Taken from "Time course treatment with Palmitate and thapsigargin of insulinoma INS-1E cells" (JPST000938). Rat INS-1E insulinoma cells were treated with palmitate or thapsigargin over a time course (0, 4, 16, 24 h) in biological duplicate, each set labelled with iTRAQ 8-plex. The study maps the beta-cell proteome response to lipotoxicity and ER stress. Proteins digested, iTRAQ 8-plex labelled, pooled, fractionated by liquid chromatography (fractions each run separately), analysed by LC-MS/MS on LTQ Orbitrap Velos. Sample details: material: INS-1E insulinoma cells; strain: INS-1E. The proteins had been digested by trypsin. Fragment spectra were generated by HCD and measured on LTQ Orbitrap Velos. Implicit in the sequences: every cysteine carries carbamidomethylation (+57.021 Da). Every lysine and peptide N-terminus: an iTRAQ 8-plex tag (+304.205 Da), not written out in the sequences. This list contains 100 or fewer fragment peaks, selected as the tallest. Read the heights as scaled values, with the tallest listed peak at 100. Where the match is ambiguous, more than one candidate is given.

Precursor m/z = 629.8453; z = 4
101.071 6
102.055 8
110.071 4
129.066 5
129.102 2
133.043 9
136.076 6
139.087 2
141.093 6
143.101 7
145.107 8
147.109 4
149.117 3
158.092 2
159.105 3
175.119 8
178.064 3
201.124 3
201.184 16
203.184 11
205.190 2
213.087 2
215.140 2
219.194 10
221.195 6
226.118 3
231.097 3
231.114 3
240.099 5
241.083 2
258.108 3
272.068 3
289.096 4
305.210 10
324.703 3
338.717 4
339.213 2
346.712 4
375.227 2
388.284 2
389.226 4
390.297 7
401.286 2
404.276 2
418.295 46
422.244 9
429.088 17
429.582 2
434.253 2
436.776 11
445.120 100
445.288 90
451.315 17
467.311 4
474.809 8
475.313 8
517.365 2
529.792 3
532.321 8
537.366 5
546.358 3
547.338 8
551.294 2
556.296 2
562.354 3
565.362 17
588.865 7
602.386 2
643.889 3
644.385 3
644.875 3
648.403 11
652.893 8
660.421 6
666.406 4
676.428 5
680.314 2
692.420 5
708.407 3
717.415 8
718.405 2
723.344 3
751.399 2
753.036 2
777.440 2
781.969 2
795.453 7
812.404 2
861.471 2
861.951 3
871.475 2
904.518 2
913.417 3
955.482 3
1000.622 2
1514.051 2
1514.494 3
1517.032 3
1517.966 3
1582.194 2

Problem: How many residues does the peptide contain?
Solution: 15 residues.

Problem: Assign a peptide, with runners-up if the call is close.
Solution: LFTECQEQLDILRDK
Match confidence: almost certain

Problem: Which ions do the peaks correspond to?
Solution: 101.071 -> Imm-Q; 102.055 -> Imm-E; 133.043 -> Imm-C(cam); 305.210 -> cleaved tag; 390.297 -> a1+; 418.295 -> b1+; 451.315 -> y1+; 474.809 -> y5++; 475.313 -> y5++ isotope; 532.321 -> y6++; 537.366 -> a2+; 565.362 -> b2+; 588.865 -> y7++; 643.889 -> y8-H2O++; 644.385 -> y8-NH3++; 648.403 -> b3-H2O+; 652.893 -> y8++; 666.406 -> b3+; 708.407 -> y9-H2O++; 717.415 -> y9++; 777.440 -> b4-H2O+; 795.453 -> b4+; 955.482 -> b5+

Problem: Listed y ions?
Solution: y1, y5, y6, y7, y8 and y9.

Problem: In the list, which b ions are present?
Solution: b1, b2, b3, b4 and b5.